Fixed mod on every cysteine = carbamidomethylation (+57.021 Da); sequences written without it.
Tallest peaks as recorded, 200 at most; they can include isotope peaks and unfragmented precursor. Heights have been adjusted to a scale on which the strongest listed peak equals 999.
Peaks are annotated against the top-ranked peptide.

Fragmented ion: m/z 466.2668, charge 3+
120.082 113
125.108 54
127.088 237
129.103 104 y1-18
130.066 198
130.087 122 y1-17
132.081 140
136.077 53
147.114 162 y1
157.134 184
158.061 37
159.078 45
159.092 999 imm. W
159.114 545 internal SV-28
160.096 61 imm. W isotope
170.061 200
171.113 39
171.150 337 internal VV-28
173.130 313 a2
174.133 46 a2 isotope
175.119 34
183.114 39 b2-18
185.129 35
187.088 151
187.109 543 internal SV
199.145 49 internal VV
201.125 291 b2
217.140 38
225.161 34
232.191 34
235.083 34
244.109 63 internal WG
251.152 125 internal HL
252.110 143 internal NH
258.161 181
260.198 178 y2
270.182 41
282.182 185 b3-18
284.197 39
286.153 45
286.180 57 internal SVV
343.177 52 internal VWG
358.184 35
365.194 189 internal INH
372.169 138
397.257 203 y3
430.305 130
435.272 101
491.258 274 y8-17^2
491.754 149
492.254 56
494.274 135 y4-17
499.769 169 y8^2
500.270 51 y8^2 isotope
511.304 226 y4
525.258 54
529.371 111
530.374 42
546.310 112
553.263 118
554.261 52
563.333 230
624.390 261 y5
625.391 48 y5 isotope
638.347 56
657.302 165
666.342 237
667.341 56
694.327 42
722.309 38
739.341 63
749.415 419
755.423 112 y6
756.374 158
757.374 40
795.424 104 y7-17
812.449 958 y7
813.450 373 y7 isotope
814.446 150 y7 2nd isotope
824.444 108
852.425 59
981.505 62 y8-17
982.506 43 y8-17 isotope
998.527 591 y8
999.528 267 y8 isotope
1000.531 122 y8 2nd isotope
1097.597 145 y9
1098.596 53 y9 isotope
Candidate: LSVVWGMINHLK 0.99
Mods: none
Molecular formula: C65H105N17O15S
Calculated monoisotopic mass: 1395.7697 Da
Mass error: +6.4 ppm
Cleavages seen: 10 of 11
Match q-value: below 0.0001

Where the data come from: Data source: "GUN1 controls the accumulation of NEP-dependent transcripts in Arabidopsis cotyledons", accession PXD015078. Organism(s): Arabidopsis thaliana. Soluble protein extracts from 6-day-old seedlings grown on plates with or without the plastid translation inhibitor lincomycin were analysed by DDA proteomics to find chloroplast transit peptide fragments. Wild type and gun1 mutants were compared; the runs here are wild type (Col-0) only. Conditions of this sample: strain: Col-0; genotype: wild type; material: seedlings (cotyledons); treatment: lincomycin; time: 6 days after sowing; extract: soluble protein fraction. The peptides result from digestion with trypsin. Mass spectrometer used: Q Exactive.